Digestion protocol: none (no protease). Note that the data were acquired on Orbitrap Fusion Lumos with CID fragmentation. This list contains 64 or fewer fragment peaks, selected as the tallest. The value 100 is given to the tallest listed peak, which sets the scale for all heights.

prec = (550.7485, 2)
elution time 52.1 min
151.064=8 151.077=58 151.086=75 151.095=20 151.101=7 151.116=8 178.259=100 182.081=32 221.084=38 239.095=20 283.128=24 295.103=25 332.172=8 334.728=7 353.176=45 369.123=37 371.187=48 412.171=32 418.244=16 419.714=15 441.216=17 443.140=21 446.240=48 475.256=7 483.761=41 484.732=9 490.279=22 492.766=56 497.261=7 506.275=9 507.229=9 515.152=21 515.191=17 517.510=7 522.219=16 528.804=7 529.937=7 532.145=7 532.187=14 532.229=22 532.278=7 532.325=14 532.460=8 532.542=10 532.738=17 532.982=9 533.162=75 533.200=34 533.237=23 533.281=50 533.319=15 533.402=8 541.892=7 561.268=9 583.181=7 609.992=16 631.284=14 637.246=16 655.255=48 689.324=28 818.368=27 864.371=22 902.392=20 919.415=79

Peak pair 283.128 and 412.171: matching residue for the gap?
Peak-to-peak difference 129.043; matches glutamate (E), residue mass 129.043.

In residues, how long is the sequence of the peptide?
9 residues in total.

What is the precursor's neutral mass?
Applying (m/z − 1.00728) × 2 yields 1099.482 Da.

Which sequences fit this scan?
1. FANIDQETY - very high, 99%

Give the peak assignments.
182.081: y1
283.128: y2
412.171: y3
418.244: a4
446.240: b4
522.219: y4-H2O
561.268: b5
637.246: y5-H2O
655.255: y5
689.324: b6
818.368: b7
864.371: y7-H2O
902.392: b8-NH3
919.415: b8

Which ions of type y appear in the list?
y1, y2, y3 and y5.

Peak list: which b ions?
b4, b5, b6, b7 and b8.

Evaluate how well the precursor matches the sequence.
Error in ppm: +0.2 (calculated m/z 550.7484).

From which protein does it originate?
Protein-tyrosine kinase 2-beta (PTK2B, Q14289), residues 257 to 265.